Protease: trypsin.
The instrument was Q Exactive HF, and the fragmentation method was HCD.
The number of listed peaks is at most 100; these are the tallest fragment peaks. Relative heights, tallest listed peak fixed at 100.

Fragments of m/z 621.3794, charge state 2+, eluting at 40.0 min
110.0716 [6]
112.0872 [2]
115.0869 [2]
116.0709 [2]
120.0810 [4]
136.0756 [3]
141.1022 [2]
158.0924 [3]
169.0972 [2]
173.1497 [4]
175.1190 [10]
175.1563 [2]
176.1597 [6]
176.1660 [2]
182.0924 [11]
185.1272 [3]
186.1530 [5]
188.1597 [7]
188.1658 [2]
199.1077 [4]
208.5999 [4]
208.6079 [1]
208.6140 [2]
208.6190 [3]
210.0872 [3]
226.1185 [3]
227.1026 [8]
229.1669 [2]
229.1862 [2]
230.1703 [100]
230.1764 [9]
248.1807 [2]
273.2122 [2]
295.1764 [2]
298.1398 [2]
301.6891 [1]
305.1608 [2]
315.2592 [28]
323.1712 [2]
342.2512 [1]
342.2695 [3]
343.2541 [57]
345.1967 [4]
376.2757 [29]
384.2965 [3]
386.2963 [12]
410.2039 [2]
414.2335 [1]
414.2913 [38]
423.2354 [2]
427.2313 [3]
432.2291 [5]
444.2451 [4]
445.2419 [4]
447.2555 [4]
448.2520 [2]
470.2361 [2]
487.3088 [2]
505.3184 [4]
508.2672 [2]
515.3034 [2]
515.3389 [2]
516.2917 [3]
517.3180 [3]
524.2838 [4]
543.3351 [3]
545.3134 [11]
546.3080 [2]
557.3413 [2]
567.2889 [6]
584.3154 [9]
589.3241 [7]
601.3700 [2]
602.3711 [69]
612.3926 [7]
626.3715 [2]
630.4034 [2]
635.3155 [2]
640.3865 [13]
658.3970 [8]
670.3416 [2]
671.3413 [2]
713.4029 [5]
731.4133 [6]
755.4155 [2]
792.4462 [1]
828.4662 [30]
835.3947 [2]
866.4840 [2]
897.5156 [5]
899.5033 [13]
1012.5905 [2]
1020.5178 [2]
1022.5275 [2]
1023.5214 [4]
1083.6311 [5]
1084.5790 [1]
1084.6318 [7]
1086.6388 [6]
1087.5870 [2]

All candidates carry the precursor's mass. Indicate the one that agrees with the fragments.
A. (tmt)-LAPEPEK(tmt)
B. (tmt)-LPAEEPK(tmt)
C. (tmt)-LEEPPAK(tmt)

It's A: (tmt)-LAPEPEK(tmt).

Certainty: almost certain
Explained peaks: int AP-CO 141.1022, int AP 169.0972, int PE-CO 199.1077, int PE 227.1026, whole tag 230.1703, int APE 298.1398, a(1) 315.2592, b(1) 343.2541, y(1) 376.2757, a(2) 386.2963, b(2) 414.2913, y(2)-H2O 487.3088, y(2) 505.3184, y(3) 602.3711, a(4) 612.3926, b(4) 640.3865, y(4)-H2O 713.4029, y(4) 731.4133, y(5) 828.4662, b(6) 866.4840, y(6) 899.5033